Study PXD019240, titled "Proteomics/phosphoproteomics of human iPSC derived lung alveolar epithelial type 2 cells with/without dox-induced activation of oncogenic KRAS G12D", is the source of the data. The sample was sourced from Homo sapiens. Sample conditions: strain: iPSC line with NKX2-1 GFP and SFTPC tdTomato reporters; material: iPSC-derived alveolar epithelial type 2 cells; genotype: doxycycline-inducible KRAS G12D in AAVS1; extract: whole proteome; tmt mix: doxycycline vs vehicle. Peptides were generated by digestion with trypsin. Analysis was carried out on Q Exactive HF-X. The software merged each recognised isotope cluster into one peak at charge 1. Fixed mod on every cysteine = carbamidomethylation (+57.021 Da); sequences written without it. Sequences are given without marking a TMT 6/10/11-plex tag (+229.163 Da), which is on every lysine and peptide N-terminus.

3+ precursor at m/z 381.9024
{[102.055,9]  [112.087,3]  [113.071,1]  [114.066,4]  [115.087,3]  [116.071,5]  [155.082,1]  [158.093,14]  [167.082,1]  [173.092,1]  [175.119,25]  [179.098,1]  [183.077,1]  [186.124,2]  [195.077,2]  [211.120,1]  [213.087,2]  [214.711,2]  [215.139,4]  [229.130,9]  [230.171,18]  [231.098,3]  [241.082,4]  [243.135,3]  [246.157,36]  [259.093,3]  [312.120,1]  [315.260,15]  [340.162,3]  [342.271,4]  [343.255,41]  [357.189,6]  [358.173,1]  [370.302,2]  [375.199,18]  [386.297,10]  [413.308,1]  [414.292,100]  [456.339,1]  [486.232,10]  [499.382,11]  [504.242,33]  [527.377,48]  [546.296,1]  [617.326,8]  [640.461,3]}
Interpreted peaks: 175.119 y1 +R, 246.157 y2 +A, 375.199 y3 +E, 504.242 y4 +E, 617.326 y5 +L, 343.255 b1 +I, 414.292 b2 +A, 527.377 b3 +L, 640.461 b4 +L, 158.093 y1-NH3, 229.130 y2-NH3, 357.189 y3-H2O, 358.173 y3-NH3, 179.098 y3-H2O++, 486.232 y4-H2O, 315.260 a1, 386.297 a2, 499.382 a3, 215.139 internal LE-CO, 231.098 internal EE-CO, 241.082 internal EE-H2O, 243.135 internal LE, 259.093 internal EE, 102.055 immonium E, 112.087 immonium R-NH3, 230.171 cleaved tag
Leading candidate: IALLEEAR
Assignment confidence: likely
Runners-up: LALLEEAR, long shot
These differ only by I and L, which have the same mass.
Measured neutral mass: 1142.685 Da